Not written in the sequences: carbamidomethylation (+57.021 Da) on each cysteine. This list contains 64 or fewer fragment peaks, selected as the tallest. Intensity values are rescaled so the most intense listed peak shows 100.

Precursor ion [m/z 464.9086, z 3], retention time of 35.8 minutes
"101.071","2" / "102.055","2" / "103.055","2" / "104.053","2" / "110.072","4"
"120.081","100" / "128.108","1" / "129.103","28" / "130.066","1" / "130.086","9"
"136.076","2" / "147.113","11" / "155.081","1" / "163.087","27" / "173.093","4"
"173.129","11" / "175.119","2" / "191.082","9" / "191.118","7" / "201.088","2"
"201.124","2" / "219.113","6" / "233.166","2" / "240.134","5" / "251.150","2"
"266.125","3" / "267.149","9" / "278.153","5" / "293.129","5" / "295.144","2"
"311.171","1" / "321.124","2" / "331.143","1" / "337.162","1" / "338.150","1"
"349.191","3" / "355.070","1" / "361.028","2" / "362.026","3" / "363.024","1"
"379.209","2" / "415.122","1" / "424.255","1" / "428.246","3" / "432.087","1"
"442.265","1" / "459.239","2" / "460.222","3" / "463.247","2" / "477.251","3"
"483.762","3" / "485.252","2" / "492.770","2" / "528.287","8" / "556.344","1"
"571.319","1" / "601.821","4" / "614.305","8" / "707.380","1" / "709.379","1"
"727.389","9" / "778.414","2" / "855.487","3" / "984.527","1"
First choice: [+43.0058]-FFAEKLHQAMK
Est. probability: 0.99
Molecular formula: C64H97N17O16S
Calculated mass: 1391.7020 Da
Mass error: +1.4 ppm
Cleavages seen: 10 of 10
Taxon: Homo sapiens
Measured neutral mass: 1391.704 Da
Peaks accounted for:
101.071 immonium Q
102.055 immonium E
104.053 immonium M
110.072 immonium H
120.081 immonium F
129.103 y1-18
130.086 y1-17
147.113 y1
163.087 a1
173.093 AE-28 internal
191.082 b1
191.118 FA-28 internal
201.088 AE internal
219.113 FA internal
251.150 LH internal
266.125 HQ internal
278.153 y2
331.143 QAM internal
337.162 HQA internal
338.150 b2
349.191 y3
379.209 LHQ internal
428.246 y7^2+
442.265 AEKL internal
459.239 p-17^3+
460.222 y4-17
477.251 y4
483.762 y8-18^2+
492.770 y8^2+
528.287 y9^2+
601.821 y10^2+
614.305 y5
727.389 y6
855.487 y7
984.527 y8

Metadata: Biological source: Homo sapiens. Recorded for this sample: material: lung tissue; clinical group: lung squamous cell carcinoma tumor; method: label-free LC-MS/MS, Q Exactive, basic reversed-phase fractionation; fraction: bRPLC fraction 12. The technique used to fragment the peptides was HCD.